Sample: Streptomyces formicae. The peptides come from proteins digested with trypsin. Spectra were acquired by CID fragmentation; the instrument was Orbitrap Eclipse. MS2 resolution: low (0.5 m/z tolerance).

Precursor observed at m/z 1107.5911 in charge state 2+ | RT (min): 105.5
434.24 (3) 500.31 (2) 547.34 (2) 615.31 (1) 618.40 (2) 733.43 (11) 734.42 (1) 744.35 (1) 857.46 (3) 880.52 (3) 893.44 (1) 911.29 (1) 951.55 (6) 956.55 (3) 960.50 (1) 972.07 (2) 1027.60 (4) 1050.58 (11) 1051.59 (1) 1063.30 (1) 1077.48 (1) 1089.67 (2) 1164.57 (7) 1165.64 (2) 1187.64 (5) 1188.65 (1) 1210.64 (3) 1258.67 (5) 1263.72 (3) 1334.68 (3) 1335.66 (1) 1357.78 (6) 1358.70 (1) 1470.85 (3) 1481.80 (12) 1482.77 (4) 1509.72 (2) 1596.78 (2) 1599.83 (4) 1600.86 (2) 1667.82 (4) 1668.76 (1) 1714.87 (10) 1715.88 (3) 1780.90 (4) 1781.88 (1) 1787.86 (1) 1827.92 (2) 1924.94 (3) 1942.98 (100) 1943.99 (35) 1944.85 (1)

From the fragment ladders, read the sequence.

Precursor record: m/z 1107.5911 | charge 2+ | neutral mass 2213.168 Da.

y ions in order from the C-terminus, measured from water plus a proton (19.018):
y? 500.31: +481.29 = an unassigned stretch
y? 615.31: +115.00 = D
y? 744.35: +129.04 = E
y? 857.46: +113.11 = L/I
y? 956.55: +99.09 = V
y? 1027.60: +71.05 = A
y? 1164.57: +136.97 = H
y? 1263.72: +99.15 = V
y? 1334.68: +70.96 = A
y? 1481.80: +147.12 = F
y? 1596.78: +114.98 = D
y? 1667.82: +71.04 = A
y? 1780.90: +113.08 = L/I
Last y ion to MH+: 433.27 = E with the terminal +304.21

b series, reading in from the N-terminus, initial value a proton (1.007):
b1 434.24: +433.23 = E with the terminal +304.21
b2 547.34: +113.10 = L/I
b3 618.40: +71.06 = A
b4 733.43: +115.03 = D
b5 880.52: +147.09 = F
b6 951.55: +71.03 = A
b7 1050.58: +99.03 = V
b8 1187.64: +137.06 = H
b9 1258.67: +71.03 = A
b10 1357.78: +99.11 = V
b11 1470.85: +113.07 = L/I
b12 1599.83: +128.98 = E
b13 1714.87: +115.04 = D
b14 1827.92: +113.05 = L/I
b15 1942.98: +115.06 = D
The whole peptide (MH+ - H2O) lies 253.18 above the last b ion, matching a gap that fits P + R (order open)

Partial sequence: (+304.21)-ELADFAVHAVLEDLD{253.18}. Read L as L or I.

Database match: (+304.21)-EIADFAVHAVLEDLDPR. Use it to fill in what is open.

Gap 253.18 -> PR (253.154)
Whole peptide: calculated 2213.165 Da, measured 2213.168.

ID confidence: firm
What each peak is: b15 (1942.98); b15 isotope (1943.99); y13 (1481.80); b4 (733.43); b7 (1050.58); b13 (1714.87); y10 (1164.57); b10 (1357.78); b6 (951.55); b8 (1187.64); b9 (1258.67); y9 (1027.60); y15 (1667.82); b12 (1599.83); y13 isotope (1482.77); y16 (1780.90); b5 (880.52); y11 (1263.72); y7 (857.46); y8 (956.55); b11 (1470.85); b1 (434.24); b15-H2O (1924.94); y12 (1334.68); b13 isotope (1715.88); y14 (1596.78); b14 (1827.92); b2 (547.34); b3 (618.40); b12 isotope (1600.86); y4 (500.31); y10 isotope (1165.64); b7 isotope (1051.59); y12 isotope (1335.66); y15 isotope (1668.76); b4 isotope (734.42); b8 isotope (1188.65); y16 isotope (1781.88); y6 (744.35); b10 isotope (1358.70); y5 (615.31)